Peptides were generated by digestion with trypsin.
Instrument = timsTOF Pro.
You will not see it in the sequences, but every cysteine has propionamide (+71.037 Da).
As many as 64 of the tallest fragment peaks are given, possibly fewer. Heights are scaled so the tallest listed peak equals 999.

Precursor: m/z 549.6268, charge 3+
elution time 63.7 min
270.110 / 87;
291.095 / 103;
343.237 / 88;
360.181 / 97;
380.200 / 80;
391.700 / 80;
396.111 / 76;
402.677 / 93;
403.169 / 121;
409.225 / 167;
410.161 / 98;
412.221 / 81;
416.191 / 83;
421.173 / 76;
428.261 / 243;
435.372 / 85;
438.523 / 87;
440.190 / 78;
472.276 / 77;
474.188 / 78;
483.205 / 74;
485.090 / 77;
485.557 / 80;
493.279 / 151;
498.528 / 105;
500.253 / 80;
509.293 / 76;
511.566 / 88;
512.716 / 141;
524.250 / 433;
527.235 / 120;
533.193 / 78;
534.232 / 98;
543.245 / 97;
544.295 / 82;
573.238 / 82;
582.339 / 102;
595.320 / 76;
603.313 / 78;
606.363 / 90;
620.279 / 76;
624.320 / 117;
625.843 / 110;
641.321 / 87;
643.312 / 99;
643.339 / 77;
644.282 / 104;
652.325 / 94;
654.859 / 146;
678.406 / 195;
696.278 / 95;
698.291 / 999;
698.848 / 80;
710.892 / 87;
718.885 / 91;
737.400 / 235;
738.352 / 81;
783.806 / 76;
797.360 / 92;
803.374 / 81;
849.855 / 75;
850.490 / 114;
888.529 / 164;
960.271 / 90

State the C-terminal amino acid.
Arginine, written R.

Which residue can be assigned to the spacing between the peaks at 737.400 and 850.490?
The separation is 113.090, consistent with leucine or isoleucine (L/I) at residue mass 113.084.

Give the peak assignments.
698.291 = y5; 524.250 = y4; 737.400 = b6; 409.225 = y3; 493.279 = b4; 624.320 = b5; 850.490 = b7; 797.360 = y6

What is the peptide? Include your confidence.
* LLHEMILVCDAYR: fairly high

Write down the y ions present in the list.
y3, y4, y5 and y6.

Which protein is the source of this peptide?
Coatomer subunit beta (COPB1, P53618), residues 94 to 106.

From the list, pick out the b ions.
b4, b5, b6 and b7.

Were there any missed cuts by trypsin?
No.